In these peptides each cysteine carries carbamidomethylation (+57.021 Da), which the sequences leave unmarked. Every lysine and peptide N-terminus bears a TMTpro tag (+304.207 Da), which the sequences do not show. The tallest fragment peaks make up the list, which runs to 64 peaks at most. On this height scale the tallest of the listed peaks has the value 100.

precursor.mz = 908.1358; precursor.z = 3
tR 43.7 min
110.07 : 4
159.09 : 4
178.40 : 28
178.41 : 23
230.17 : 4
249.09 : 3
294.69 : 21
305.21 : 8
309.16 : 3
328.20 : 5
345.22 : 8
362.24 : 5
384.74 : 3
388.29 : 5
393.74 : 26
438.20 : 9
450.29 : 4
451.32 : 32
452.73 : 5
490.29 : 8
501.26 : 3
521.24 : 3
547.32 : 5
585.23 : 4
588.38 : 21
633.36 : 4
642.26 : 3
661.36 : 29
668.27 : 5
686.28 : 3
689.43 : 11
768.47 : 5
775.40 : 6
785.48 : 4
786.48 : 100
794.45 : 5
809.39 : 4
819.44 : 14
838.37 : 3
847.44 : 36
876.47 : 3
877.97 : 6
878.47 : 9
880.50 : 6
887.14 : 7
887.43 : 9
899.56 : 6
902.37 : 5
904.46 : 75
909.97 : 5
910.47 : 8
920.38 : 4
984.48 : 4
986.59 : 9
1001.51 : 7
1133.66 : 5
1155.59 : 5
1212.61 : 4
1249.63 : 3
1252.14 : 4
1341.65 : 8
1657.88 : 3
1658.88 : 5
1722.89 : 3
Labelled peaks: y1 +K at 451.32 | y2 +H at 588.38 | y2^2 at 294.69 | y3 +T at 689.43 | y3^2 at 345.22 | y4 +P at 786.48 | y4^2 at 393.74 | y5 +I at 899.56 | y5^2 at 450.29 | y6 +S at 986.59 | y7 +F at 1133.66 | y14^2 at 909.97 | b1 +G at 362.24 | b2 +Q at 490.29 | b3 +G at 547.32 | b4 +N at 661.36 | b5 +W at 847.44 | b6 +G at 904.46 | b7 +P at 1001.51 | b9 +PG at 1155.59 | b10 +G at 1212.61 | b11 +E at 1341.65 | y4-18 at 768.47 | y4-18^2 at 384.74 | y11-18^2 at 775.40 | y13-64 at 1657.88 | y14-64^2 at 877.97 | b6-17 at 887.43 | b7-17 at 984.48 | a4 at 633.36 | a5 at 819.44 | a6 at 876.47 | internal M[Oxidation]T at 249.09 | internal GPPG at 309.16 | internal PPGGE at 438.20 | internal PPGGEM[Oxidation] at 585.23 | Imm-H at 110.07 | Imm-W at 159.09 | whole tag at 305.21 | y14-64^2 iso1 at 878.47 | y14^2 iso1 at 910.47 | y13-64 iso1 at 1658.88
Top candidate: GQGNWGPPGGEM[Oxidation]TFSIPTHK
Posterior probability: 0.99
Alternative assignments: none
Mods: oxidation on M12
Monoisotopic mass: 2721.3830 Da
Error: +0.9 ppm
Bond coverage: 17 of 19
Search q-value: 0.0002
Protein: Far upstream element-binding protein 2 (KHSRP, Q92945)
Organism: Homo sapiens
Observed mass: 2721.386 Da
Order taken from the database: P8-G9, M12-T13

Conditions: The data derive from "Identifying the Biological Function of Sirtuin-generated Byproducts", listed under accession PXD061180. Organism(s): Homo sapiens. The peptides come from proteins digested with trypsin. Which instrument and fragmentation? Orbitrap Fusion Lumos and HCD.